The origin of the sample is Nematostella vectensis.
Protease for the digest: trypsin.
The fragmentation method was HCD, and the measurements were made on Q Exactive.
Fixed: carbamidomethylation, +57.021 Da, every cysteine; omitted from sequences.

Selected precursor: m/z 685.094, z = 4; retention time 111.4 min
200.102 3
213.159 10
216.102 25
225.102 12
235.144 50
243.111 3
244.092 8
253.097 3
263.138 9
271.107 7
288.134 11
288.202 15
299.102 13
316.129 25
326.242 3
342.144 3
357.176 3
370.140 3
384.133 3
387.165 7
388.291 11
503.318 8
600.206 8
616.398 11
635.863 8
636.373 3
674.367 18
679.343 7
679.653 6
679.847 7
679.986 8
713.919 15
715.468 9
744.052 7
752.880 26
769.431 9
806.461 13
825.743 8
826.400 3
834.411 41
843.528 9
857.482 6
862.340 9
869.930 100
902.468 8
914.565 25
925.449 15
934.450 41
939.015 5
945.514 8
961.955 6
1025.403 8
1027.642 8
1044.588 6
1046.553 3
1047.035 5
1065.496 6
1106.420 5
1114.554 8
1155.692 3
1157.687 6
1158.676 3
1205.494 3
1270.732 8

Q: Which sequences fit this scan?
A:
- YVDMHTDYTGQGVDQLAQVIDKIK	99%

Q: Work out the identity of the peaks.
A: 235.144 (a2) | 914.565 (y8) | 713.919 (y13++) | 806.461 (y15++) | 616.398 (y5) | 388.291 (y3) | 263.138 (b2) | 769.431 (y14-NH3++) | 715.468 (y6) | 843.528 (y7) | 862.340 (b7) | 635.863 (y11++) | 825.743 (y22+++) | 1270.732 (y11) | 503.318 (y4) | 1027.642 (y9) | 1025.403 (b8) | 1046.553 (y19++) | 357.176 (internal DQL) | 384.133 (internal DMH) | 1155.692 (y10)